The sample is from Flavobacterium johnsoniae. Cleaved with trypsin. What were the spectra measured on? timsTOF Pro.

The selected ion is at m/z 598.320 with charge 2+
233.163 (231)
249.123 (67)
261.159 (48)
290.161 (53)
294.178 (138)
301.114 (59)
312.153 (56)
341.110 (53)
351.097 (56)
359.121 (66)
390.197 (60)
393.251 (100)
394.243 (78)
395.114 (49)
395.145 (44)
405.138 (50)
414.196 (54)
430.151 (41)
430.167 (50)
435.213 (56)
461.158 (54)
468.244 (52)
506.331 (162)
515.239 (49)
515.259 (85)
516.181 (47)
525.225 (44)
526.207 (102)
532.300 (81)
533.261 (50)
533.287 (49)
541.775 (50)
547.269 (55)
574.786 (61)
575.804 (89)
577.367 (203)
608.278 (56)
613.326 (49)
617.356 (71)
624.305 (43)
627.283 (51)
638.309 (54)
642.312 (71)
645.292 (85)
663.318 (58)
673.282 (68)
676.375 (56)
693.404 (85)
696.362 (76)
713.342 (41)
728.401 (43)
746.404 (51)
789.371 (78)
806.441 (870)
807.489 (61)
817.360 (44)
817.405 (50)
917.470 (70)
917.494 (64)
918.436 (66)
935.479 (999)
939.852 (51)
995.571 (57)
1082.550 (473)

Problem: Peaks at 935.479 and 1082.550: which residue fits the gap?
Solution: A gap of 147.071 fits phenylalanine (F), residue mass 147.068.

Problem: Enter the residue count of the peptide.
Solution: 10 residues in total.

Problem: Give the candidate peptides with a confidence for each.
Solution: {"LFENDALVFK": 0.99}

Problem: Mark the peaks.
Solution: [(935.479, "y8"), (806.441, "y7"), (1082.550, "y9"), (233.163, "a2"), (577.367, "y5"), (506.331, "y4"), (294.178, "y2"), (393.251, "y3"), (917.470, "y8-H2O"), (673.282, "b6-NH3"), (359.121, "internal END"), (390.197, "b3"), (301.114, "internal NDA"), (414.196, "internal NDAL"), (341.110, "internal END-H2O"), (468.244, "y8 2+"), (533.261, "y9-NH3 2+"), (541.775, "y9 2+"), (261.159, "b2")]

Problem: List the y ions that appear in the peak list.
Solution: y2, y3, y4, y5, y7, y8 and y9.

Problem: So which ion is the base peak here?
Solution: That's y8 at m/z 935.479, in other words the last 8 residues (ENDALVFK), charge 1+.